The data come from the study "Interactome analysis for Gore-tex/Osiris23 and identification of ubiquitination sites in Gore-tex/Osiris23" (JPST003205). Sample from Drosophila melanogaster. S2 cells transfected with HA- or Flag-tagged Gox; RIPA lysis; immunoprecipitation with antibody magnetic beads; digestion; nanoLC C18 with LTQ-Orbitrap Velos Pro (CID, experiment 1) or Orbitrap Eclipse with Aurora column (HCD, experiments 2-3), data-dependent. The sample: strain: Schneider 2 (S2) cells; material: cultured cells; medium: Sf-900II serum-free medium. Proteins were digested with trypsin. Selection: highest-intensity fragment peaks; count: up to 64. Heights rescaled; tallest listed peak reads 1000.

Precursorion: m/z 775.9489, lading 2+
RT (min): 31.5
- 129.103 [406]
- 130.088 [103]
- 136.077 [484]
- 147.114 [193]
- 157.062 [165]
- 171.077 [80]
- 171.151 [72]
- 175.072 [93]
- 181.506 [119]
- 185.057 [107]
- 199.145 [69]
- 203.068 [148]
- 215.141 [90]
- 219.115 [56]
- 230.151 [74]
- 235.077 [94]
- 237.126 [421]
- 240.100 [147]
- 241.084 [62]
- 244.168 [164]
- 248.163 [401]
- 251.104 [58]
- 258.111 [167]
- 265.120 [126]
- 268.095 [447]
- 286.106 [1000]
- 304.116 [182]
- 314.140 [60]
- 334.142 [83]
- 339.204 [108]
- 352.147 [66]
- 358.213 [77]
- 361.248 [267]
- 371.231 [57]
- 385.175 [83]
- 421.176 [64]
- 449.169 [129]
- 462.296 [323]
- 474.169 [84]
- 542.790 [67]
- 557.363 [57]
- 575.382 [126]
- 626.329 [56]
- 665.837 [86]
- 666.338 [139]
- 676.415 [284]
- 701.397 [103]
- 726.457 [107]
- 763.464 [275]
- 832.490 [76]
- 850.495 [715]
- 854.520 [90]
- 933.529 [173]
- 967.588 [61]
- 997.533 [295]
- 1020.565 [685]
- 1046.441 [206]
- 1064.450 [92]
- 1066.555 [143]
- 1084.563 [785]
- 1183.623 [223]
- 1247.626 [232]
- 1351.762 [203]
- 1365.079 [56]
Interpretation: AKPTDALQGVVLNPK
Certainty: 0.90
PTMs: none
Chemical formula: C69H119N19O21
Monoisotopic mass: 1549.8828 Da
Precursor error: +0.3 ppm
Explained intensity: 11%
Bond coverage: 7 of 14
Neutral mass: 1549.883 Da
Order not fixed by the main ion series: A1-K2, P3-A6, G9-L12
Annotated peaks: 147.114 y1 | 244.168 y2 | 358.213 y3 | 726.457 y7 | 854.520 y8 | 967.588 y9 | 1351.762 y13 | 129.103 y1-H2O | 130.088 y1-NH3